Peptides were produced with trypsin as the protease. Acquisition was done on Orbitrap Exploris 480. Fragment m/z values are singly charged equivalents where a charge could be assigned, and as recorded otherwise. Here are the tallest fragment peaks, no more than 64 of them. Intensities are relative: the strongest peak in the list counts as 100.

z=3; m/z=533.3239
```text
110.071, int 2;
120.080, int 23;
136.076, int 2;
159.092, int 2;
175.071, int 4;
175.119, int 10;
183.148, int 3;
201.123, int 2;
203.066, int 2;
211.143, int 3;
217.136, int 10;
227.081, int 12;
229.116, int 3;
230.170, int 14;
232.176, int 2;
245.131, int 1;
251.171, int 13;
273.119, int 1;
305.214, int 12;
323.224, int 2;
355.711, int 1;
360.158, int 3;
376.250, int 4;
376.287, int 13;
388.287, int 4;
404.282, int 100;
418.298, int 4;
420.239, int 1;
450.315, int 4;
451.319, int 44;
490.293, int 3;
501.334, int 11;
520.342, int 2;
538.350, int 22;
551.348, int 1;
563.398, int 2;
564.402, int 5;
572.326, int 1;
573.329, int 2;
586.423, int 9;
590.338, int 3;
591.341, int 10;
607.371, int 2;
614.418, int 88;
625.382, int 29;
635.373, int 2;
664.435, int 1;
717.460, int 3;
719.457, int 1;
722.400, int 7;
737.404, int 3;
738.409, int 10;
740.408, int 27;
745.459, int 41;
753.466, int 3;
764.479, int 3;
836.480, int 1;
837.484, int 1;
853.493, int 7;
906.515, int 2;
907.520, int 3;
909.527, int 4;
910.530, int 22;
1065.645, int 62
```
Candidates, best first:
  [+304.2071]-VPIMIDSSK[+304.2071] | 90%
Modified residues: a TMTpro tag on the N-terminus and a TMTpro tag on K9; Formula: C59[13C]14H126N12[15N]4O20S; Calculated mass: 1596.9406 Da; Precursor mass error: +5.8 ppm; Matched intensity: 64%; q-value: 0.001; Observed mass: 1596.950 Da
Ions assigned: int. SS at 175.07, int. PI-CO at 183.15, int. ID-CO at 201.12, int. DS at 203.07, int. PI at 211.14, int. IM-CO at 217.14, int. ID at 229.12, int. IM at 245.13, tag ion at 305.21, int. MID at 360.16, a1 at 376.29, b1 at 404.28, y1 at 451.32, b2 at 501.33, y2-H2O at 520.34, y2 at 538.35, a3 at 586.42, y3-H2O at 607.37, b3 at 614.42, y3 at 625.38, a4 at 717.46, y4-H2O at 722.40, y4 at 740.41, b4 at 745.46, y5 at 853.49